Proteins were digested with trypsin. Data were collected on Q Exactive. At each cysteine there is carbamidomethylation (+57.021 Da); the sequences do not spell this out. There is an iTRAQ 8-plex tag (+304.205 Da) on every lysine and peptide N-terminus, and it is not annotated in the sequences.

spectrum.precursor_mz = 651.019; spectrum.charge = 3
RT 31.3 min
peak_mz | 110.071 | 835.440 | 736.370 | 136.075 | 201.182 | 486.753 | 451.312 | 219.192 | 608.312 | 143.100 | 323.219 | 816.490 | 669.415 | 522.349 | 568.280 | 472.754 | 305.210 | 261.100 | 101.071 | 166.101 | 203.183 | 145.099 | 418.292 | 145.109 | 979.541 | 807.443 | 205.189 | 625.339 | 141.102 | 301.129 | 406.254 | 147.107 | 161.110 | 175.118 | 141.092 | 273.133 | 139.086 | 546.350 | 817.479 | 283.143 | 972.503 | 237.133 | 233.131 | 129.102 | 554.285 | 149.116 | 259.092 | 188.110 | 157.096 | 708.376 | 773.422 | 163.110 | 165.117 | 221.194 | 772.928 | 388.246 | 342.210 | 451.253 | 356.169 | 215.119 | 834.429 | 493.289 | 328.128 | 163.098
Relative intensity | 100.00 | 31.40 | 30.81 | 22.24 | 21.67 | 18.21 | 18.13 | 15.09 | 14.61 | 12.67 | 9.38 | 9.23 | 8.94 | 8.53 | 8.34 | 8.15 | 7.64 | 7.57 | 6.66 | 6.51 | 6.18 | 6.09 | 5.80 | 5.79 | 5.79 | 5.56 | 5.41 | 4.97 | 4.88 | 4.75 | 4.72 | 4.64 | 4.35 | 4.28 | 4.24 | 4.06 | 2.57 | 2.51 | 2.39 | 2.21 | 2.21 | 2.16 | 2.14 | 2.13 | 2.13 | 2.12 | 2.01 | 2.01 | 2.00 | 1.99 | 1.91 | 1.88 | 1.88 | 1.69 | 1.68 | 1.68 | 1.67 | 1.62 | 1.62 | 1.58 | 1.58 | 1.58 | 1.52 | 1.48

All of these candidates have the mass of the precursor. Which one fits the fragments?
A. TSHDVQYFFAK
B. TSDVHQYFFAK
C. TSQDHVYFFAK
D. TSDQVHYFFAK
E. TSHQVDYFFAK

D, peptide TSDQVHYFFAK. Totals of matched b and y ions: 10 for A, 11 for B, 11 for C, 13 for D and 10 for E.

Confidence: near certain, 99%
Assigned peaks: 101.071: Q immonium | 110.071: H immonium | 136.075: Y immonium | 237.133: internal VH | 305.210: intact tag | 406.254: b1 | 451.312: y1 | 486.753: b6^2+ | 493.289: b2 | 522.349: y2 | 568.280: b7^2+ | 608.312: b3 | 669.415: y3 | 708.376: a4 | 736.370: b4 | 807.443: a5 | 816.490: y4 | 835.440: b5 | 972.503: b6 | 979.541: y5